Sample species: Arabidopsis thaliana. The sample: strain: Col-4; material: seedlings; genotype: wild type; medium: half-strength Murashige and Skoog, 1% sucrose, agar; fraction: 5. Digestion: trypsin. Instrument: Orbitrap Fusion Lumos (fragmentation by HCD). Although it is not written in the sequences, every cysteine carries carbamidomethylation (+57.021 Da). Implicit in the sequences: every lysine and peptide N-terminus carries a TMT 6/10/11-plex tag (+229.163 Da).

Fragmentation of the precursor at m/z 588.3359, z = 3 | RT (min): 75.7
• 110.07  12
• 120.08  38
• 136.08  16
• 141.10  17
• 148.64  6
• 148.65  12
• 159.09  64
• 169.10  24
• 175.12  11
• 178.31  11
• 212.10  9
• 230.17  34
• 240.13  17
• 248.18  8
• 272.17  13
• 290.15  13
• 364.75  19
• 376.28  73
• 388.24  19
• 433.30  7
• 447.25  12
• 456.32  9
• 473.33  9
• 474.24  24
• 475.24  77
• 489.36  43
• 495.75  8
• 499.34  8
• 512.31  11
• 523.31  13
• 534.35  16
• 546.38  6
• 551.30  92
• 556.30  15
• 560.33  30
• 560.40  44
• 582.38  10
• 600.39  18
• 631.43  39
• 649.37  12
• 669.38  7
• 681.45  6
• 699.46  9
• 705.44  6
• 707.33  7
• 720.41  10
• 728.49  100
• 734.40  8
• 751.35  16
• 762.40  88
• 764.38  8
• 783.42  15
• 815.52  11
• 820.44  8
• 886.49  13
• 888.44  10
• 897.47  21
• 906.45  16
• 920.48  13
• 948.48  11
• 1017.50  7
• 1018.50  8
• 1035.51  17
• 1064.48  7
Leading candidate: SAYPNWSPAAIK
Probability correct: 99%
Also possible: none
Mods: only the fixed ones | Mass error: +2.2 ppm | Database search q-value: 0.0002
Assignments:
376.28 y1
489.36 y2
560.40 y3
631.43 y4
728.49 y5
364.75 y5++
815.52 y6
388.24 b2
551.30 b3
762.40 b5
948.48 b6
1035.51 b7
1017.50 b7-H2O
523.31 a3
734.40 a5
920.48 a6
141.10 PA-CO internal
169.10 PA internal
212.10 PN internal
240.13 PAA internal
136.08 imm. Y
159.09 imm. W
230.17 cleaved tag
1018.50 b7-H2O 13C